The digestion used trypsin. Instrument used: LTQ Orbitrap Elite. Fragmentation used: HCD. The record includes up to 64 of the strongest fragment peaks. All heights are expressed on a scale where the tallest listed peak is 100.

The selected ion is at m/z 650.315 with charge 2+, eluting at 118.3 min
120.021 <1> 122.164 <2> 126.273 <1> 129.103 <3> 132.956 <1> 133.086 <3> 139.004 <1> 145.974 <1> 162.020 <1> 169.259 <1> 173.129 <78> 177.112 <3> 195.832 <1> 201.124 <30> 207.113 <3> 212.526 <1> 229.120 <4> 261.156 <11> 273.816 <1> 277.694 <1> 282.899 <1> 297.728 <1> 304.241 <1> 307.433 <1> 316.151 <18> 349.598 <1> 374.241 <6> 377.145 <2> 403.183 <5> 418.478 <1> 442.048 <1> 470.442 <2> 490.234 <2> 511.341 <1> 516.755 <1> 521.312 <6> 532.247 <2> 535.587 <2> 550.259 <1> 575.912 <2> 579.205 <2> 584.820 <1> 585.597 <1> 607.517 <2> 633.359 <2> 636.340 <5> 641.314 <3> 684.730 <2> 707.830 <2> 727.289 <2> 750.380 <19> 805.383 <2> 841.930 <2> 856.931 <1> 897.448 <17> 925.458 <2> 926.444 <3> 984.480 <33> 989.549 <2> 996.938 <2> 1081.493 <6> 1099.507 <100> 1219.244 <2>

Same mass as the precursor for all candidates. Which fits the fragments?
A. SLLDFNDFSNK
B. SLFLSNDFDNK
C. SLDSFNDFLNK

Answer: C

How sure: 0.99
Annotated peaks:
  129.103 y1-H2O
  173.129 a2
  201.124 b2
  229.120 int(LD)
  261.156 y2
  316.151 b3
  374.241 y3
  377.145 int(FND)
  403.183 b4
  490.234 int(NDFL)
  521.312 y4
  532.247 b5-H2O
  636.340 y5
  641.314 prec-H2O++
  750.380 y6
  897.448 y7
  984.480 y8
  1081.493 y9-H2O
  1099.507 y9